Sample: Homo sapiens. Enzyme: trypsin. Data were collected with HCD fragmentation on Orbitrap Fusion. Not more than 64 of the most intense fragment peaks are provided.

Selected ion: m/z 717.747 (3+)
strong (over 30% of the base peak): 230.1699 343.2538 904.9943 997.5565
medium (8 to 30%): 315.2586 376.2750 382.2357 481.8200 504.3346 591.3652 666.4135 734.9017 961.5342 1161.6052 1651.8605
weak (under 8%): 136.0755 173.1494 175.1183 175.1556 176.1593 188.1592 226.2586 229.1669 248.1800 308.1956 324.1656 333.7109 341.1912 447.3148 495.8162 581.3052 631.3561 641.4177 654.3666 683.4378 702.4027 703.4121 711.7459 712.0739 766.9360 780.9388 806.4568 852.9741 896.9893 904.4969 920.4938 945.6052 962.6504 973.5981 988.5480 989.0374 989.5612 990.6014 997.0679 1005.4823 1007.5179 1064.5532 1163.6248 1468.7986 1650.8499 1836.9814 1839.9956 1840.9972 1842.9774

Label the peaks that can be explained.
230.1699 intact tag, 308.1956 int(PPL), 315.2586 a1, 333.7109 b4-17^2, 341.1912 int(PSR), 343.2538 b1, 376.2750 y1, 382.2357 b5-17^2, 447.3148 y2, 495.8162 b7^2, 504.3346 y3, 581.3052 y11^2, 591.3652 y4, 666.4135 b4-17, 683.4378 b4, 702.4027 y5-17, 711.7459 precursor-18^3, 712.0739 precursor-17^3, 734.9017 y14^2, 780.9388 b14^2, 806.4568 y6, 904.9943 y17^2, 920.4938 y8, 973.5981 b7-17, 1064.5532 y10, 1161.6052 y11, 1468.7986 y14

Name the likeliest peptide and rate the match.
[+229.1629]-LPSRPPLPGSGGSQSGAK[+229.1629]
Assignment confidence: firm
Lower-ranked matches: none found

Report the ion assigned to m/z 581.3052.
Identity of m/z 581.3052: y11^2 - the last 11 residues (PGSGGSQSGAK), charge 2+.